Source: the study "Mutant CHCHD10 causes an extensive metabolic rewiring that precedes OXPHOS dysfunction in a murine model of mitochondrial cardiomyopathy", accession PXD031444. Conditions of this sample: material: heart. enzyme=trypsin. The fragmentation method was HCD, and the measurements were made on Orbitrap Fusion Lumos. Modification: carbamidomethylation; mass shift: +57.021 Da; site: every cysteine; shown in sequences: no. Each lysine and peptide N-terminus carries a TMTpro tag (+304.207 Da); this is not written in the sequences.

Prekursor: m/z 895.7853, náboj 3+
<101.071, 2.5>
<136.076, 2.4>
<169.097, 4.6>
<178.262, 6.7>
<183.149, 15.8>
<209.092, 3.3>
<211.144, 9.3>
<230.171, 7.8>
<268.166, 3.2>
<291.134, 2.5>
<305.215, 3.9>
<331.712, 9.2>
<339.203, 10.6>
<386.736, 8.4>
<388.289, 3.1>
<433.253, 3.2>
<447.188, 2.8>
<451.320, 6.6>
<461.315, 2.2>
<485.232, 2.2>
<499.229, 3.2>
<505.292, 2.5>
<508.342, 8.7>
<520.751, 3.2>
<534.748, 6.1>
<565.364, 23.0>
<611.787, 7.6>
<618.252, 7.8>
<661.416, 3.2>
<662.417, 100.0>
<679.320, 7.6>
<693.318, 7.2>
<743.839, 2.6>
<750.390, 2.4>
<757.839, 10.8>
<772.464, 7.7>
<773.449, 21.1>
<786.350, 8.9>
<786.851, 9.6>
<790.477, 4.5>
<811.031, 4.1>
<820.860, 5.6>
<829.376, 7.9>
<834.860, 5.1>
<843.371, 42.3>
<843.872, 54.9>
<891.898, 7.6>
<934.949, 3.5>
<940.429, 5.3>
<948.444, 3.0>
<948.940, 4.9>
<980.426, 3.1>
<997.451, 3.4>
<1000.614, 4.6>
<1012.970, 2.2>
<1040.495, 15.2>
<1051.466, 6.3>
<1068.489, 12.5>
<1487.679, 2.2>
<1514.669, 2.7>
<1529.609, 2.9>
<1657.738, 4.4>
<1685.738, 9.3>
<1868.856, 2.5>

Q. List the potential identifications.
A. RCESCAPGYEGNPIQPGGK
ID confidence: 99%

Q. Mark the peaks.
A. {"101.07": "immonium Q", "136.08": "immonium Y", "169.10": "internal AP", "183.15": "internal PI-CO", "211.14": "internal PI", "305.22": "intact tag", "331.71": "y(4)++", "339.20": "internal PIQ", "447.19": "internal PGYE", "451.32": "y(1)", "461.32": "b(1)", "499.23": "b(5)++", "508.34": "y(2)", "534.75": "b(6)++", "565.36": "y(3)", "611.79": "b(8)++", "618.25": "internal PGYEGN", "662.42": "y(4)", "693.32": "b(9)++", "750.39": "b(3)", "757.84": "b(10)++", "773.45": "y(5)-NH3", "786.35": "b(11)++", "786.85": "b(11)++ isotope", "790.48": "y(5)", "834.86": "b(12)-NH3++", "843.37": "b(12)++", "843.87": "b(12)++ isotope", "891.90": "b(13)++", "948.44": "b(14)++", "948.94": "b(14)++ isotope", "980.43": "b(5)-NH3", "997.45": "b(5)", "1000.61": "y(7)", "1040.50": "a(6)", "1051.47": "b(6)-NH3", "1068.49": "b(6)", "1514.67": "b(10)", "1657.74": "a(12)", "1685.74": "b(12)"}

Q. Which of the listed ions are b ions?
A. b1, b3, b5, b6, b8, b9, b10, b11, b12, b13 and b14.

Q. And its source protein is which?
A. Basement membrane-specific heparan sulfate proteoglycan core protein (Hspg2, Q05793), residues 850 to 868.

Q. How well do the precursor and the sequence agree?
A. Calculated m/z: 895.7838; error: +1.7 ppm.

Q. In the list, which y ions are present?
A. y1, y2, y3, y4, y5 and y7.